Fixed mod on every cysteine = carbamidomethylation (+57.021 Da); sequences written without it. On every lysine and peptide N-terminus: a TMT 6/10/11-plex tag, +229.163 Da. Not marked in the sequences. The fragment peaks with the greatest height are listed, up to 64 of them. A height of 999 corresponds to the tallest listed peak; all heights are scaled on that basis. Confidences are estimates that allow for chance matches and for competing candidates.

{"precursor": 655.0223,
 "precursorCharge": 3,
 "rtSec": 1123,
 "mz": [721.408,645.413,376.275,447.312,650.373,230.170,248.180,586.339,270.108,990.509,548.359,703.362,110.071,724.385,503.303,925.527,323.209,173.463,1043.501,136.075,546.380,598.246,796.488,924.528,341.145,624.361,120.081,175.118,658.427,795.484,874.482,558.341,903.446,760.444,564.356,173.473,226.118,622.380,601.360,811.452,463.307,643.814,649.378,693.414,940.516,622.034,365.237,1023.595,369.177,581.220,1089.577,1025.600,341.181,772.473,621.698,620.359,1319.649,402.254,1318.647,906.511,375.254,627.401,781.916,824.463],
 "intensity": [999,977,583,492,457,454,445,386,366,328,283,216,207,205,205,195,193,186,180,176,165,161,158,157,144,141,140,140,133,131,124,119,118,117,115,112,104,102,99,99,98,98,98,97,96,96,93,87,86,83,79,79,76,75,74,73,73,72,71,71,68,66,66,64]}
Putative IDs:
1. TATFAPGDVNDPTAK (secure)
Elemental formula: C81[13C]8H141N19[15N]2O28 | Error: -0.7 ppm | Bond coverage: 11 of 14 | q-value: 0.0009 | Organism: Chaetomium thermophilum | Measured neutral mass: 1962.045 Da | Residues whose order the peaks leave open: T1-A2, P6-D8
Peak identities:
120.08	Imm-F
226.12	int(APG)
230.17	whole tag
270.11	int(PGD)
323.21	y4²⁺
341.15	int(APGD)
369.18	int(PGDV)
376.28	y1
402.25	b2
447.31	y2
503.30	b3
548.36	y3
598.25	int(PGDVND)
622.38	a4
627.40	y4-H2O
645.41	y4
650.37	b4
693.41	a5
721.41	b5
760.44	y5
874.48	y6
990.51	b8
1089.58	b9
1318.65	b11
1319.65	b11 isotope

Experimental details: The sample derives from Thermochaetoides thermophila. Sample details: strain: CGMCC 3.17990; material: mycelium; medium: CCM medium; time: 3 days growth; temperature: 30, 50 and 55 °C mixed in one TMT set; fraction: 15. Proteins were subjected to digestion with trypsin. Precursors were fragmented using HCD; instrument: Q Exactive Plus.